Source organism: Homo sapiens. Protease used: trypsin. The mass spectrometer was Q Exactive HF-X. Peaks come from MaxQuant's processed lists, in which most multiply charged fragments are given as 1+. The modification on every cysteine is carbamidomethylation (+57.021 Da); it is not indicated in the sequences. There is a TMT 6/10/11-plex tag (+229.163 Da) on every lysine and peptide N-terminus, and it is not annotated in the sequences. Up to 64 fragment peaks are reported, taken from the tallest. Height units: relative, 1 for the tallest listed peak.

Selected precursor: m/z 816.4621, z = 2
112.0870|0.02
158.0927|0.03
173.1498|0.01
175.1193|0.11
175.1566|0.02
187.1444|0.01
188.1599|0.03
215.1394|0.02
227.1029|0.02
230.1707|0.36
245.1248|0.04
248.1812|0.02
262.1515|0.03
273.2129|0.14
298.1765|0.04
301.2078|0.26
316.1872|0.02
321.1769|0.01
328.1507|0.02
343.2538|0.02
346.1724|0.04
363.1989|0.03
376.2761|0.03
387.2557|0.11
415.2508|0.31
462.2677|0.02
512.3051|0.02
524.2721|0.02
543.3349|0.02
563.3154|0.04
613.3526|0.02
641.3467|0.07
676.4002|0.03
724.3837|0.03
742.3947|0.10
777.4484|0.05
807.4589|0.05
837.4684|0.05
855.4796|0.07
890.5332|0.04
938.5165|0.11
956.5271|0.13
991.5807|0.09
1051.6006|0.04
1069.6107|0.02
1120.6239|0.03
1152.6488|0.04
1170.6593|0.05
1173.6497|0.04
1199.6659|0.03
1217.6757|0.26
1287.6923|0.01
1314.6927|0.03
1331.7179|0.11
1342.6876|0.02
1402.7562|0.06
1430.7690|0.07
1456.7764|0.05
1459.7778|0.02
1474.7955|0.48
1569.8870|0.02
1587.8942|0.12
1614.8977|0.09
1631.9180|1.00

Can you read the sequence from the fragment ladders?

The precursor, m/z 816.4621 with charge state 2+, has neutral mass 1630.910 Da.

With water plus a proton (19.018) as the starting point, the y ladder from the C-terminus reads:
y1 175.1193: +156.1015 = R
y2 262.1515: +87.0322 = S
y3 363.1989: +101.0474 = T
y4 462.2677: +99.0688 = V
y5 563.3154: +101.0477 = T
y6 676.4002: +113.0848 = L/I
y7 777.4484: +101.0482 = T
y8 890.5332: +113.0848 = L/I
y9 991.5807: +101.0475 = T
y10 1120.6239: +129.0432 = E
y11 1217.6757: +97.0518 = P
y12 1331.7179: +114.0422 = N
Last y ion to whole peptide (MH+): 300.20 = A with the terminal +229.16

b series | from N-terminus | start H+ (1.007):
b1 301.2078: +300.2005 = A with the terminal +229.16
b2 415.2508: +114.0430 = N
b3 512.3051: +97.0543 = P
b4 641.3467: +129.0416 = E
b5 742.3947: +101.0480 = T
b6 855.4796: +113.0849 = L/I
b7 956.5271: +101.0475 = T
b8 1069.6107: +113.0836 = L/I
b9 1170.6593: +101.0486 = T

The matched peptide reads ANPETLTITVTSR and has a calculated mass of 1630.909 Da. Telling L from I takes more than these masses.

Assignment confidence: confident, 99%
Assigned peaks:
1631.9180	parent
230.1707	cleaved tag
415.2508	b2
1217.6757	y11
301.2078	b1
273.2129	a1
956.5271	b7
175.1193	y1
387.2557	a2
1331.7179	y12
938.5165	b7-H2O
742.3947	b5
991.5807	y9
641.3467	b4
855.4796	b6
807.4589	parent-H2O^2+
837.4684	b6-H2O
1170.6593	b9
777.4484	y7
890.5332	y8
563.3154	y5
1152.6488	b9-H2O
346.1724	y3-NH3
1051.6006	b8-H2O
298.1765	TLT-H2O internal
245.1248	y2-NH3
363.1989	y3
1314.6927	y12-NH3
676.4002	y6
262.1515	y2
724.3837	b5-H2O
1199.6659	y11-H2O
1120.6239	y10
158.0927	y1-NH3
1069.6107	b8
512.3051	b3
462.2677	y4
215.1394	TL internal
112.0870	Imm-R-NH3
613.3526	a4
227.1029	PE internal
316.1872	TLT internal
328.1507	PET internal
187.1444	TL-CO internal